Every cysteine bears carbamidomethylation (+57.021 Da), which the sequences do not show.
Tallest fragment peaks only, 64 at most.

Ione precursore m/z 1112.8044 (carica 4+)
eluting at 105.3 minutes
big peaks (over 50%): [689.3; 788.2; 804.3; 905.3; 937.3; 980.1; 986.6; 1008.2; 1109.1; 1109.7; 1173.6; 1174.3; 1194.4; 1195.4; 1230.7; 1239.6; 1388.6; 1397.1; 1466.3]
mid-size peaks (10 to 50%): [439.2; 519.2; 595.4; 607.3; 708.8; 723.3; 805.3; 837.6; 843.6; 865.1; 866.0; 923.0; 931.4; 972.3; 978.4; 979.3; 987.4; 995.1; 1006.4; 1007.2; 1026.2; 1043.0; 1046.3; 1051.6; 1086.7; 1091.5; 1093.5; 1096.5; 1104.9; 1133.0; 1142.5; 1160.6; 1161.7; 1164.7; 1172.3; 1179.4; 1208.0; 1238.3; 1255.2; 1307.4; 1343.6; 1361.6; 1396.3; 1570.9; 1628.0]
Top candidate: RPVEIPNSEFEM[Oxidation]EVDTVIMSLGTKPN[Deamidated]PLITSTTDGLETNR (prob. 45%); alternatively RPVEIPNSEFEM[Oxidation]EVDTVIMSLGTKPNPLITSTTDGLETNR at M+1 (prob. 35%); alternatively RPVEIPN[Deamidated]SEFEM[Oxidation]EVDTVIMSLGTKPNPLITSTTDGLETNR (prob. 5%)
Source protein: Glutamate synthase (NADPH), homotetrameric (gltA, D6GR40)
Measured neutral mass: 4447.188 Da
Annotated peaks, taking the likeliest candidate: 1466.3 (b26^2+), 1194.4 (y11), 1388.6 (y26^2+), 1230.7 (y23^2+), 1195.4 (y11 isotope), 905.3 (y8), 804.3 (y7), 1109.1 (y21^2+), 689.3 (y6), 1093.5 (y10), 595.4 (b5), 1051.6 (b18^2+), 995.1 (b17^2+), 1006.4 (y9), 519.2 (y4), 1628.0 (b29^2+), 723.3 (b12^2+), 1160.6 (b20^2+)

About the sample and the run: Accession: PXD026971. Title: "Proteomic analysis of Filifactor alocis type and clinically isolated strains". The sample analysed here came from Filifactor alocis. Sample conditions: material: cells; medium: fastidious anaerobe agar; time: 3 days; extract: tryptic digest (PreOmics iST). Protease: trypsin. Note that the data were acquired on Orbitrap Fusion with HCD fragmentation. Fragment m/z values are accurate only to about 0.5.